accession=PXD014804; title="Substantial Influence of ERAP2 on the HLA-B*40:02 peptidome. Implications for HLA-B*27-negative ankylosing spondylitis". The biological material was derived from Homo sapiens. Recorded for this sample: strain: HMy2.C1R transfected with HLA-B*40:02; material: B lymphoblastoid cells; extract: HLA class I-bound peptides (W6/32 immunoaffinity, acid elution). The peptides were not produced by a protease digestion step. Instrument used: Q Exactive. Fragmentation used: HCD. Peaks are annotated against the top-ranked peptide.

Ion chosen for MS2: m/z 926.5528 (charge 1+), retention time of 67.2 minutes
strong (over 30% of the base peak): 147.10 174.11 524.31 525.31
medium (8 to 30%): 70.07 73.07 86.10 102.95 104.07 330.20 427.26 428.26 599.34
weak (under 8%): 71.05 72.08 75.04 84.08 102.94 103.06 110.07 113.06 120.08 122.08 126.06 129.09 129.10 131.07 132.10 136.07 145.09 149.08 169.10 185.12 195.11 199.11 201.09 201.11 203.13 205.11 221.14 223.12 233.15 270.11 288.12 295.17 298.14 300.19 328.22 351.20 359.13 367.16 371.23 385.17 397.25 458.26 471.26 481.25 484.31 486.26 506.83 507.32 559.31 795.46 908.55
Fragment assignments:
132.10 → y1
328.22 → y3
371.23 → b3
484.31 → b4
599.34 → b5
795.46 → b7
908.55 → precursor-H2O
70.07 → imm. P
72.08 → imm. V
84.08 → imm. K-NH3
86.10 → imm. L/I
Likeliest peptide: KEIIDPVL (probable)
PTMs: none; Formula: C43H75N9O13; Precursor mass error: -3.1 ppm; Intensity explained: 13%; Backbone bonds with an ion: 4 of 7; From protein: Tubulin alpha-4A chain (TUBA4A, P68366); Location: 112-119; Species: Homo sapiens; Precursor neutral mass: 925.546 Da; Residues the ladder does not order: K1-I3, P6-V7